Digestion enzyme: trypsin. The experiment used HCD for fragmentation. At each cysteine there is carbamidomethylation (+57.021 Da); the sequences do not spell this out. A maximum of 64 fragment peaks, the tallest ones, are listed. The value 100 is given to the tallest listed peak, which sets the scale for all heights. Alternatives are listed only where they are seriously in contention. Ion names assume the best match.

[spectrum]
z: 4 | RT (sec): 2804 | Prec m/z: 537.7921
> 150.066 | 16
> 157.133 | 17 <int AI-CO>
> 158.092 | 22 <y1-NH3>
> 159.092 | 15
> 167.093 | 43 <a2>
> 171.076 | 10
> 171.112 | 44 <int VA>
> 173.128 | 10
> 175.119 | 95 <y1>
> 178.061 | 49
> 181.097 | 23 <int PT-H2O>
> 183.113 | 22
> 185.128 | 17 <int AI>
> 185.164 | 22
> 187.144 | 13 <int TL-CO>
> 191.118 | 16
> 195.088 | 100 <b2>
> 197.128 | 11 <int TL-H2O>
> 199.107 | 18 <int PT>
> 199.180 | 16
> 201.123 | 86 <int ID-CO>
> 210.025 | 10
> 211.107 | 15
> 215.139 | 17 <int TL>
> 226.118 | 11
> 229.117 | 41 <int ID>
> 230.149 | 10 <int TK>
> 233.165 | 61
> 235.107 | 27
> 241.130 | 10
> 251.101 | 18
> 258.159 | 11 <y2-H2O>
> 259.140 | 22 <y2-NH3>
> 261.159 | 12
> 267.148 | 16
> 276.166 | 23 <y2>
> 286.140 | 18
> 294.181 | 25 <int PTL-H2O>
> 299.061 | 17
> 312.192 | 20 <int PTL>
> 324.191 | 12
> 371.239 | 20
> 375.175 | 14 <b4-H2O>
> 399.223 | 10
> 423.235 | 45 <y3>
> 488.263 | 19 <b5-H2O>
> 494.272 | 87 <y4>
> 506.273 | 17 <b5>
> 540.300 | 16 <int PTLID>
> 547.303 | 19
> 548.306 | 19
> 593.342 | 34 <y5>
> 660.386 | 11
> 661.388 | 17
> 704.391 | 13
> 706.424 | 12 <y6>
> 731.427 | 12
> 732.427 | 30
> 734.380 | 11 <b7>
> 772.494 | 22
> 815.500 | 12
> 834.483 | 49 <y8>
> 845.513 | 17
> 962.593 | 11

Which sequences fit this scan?
GHPTLIDYTSTKGAIVAFTR 0.99